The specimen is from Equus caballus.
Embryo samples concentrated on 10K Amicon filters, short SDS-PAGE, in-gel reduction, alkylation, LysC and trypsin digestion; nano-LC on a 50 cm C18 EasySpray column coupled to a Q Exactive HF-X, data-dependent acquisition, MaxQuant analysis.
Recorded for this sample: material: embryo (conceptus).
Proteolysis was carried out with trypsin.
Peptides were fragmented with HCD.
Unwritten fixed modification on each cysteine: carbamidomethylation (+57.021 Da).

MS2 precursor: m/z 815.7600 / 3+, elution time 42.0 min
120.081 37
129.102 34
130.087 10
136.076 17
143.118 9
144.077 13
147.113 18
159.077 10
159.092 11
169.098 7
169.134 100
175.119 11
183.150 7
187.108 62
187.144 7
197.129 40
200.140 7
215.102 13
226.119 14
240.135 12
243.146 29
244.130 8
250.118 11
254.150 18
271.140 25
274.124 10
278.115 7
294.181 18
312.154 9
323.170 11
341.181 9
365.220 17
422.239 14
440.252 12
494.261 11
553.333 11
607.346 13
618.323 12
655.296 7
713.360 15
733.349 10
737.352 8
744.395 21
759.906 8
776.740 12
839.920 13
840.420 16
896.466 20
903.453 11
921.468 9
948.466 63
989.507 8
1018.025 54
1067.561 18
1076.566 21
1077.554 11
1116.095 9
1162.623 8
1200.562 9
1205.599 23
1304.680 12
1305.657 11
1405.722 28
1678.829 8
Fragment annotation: y1 147.113 | y2 294.181 | y3 365.220 | y4 494.261 | y5 607.346 | y8 948.466 | y9 1076.566 | y10 1205.599 | y11 1304.680 | y12 1405.722 | y13²⁺ 759.906 | y14 1678.829 | y14²⁺ 839.920 | y15²⁺ 896.466 | y17²⁺ 989.507 | y18²⁺ 1018.025 | y19²⁺ 1067.561 | y20²⁺ 1116.095 | y20³⁺ 744.395 | b2 215.102 | b3 312.154 | y1-H2O 129.102 | y1-NH3 130.087 | a2 187.108 | internal VP-CO 169.134 | internal VP 197.129 | internal VGS-H2O 226.119 | internal VGS 244.130 | internal PVG 254.150 | internal IC 274.124 | internal PVGS 341.181 | internal PVGSV 440.252 | internal PVGSVI 553.333 | internal PEDIEA 655.296 | imm F 120.081 | y14²⁺ iso1 840.420
Peptide: DVPVGSVICITVEKPEDIEAFK, confident, 99%
Elemental formula: C109H177N25O36S
Theoretical neutral mass: 2444.2509 Da
Error: +3.0 ppm
Explained intensity: 71%
Backbone bonds with an ion: 17 of 21
Source protein: Acetyltransferase component of pyruvate dehydrogenase complex (DLAT, A0A9L0TBB9)
Protein's organism: Equus caballus
Order taken from the database: D1-V2, S6-V7, P15-D17